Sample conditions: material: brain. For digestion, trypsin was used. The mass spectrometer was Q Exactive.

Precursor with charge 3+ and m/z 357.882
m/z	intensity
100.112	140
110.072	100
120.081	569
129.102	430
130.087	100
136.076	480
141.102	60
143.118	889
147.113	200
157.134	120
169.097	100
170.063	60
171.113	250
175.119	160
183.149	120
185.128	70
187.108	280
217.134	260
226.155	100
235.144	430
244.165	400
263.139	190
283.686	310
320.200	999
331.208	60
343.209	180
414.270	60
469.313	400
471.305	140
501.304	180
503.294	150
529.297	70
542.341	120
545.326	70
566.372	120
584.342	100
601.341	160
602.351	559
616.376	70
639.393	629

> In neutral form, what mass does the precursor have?
1070.624 Da, i.e. (m/z − 1.00728) × 3.

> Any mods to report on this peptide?
No modifications to list.

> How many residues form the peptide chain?
Residue count: 10.

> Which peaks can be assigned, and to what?
* 175.119 = y1
* 343.209 = y3
* 471.305 = y4
* 542.341 = y5
* 639.393 = y6
* 320.200 = y6(2+)
* 171.113 = b2
* 143.118 = a2
* 141.102 = PA-28 internal
* 169.097 = PA internal
* 226.155 = KP internal
* 235.144 = VY-28 internal
* 263.139 = VY internal
* 136.076 = immonium Y

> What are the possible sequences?
AVYVPAKPAR (prob. 0.99)

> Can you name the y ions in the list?
y1, y3, y4, y5 and y6.

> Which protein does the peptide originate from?
SH3 and multiple ankyrin repeat domains protein 2 (Shank2, Q80Z38), residues 625 to 634.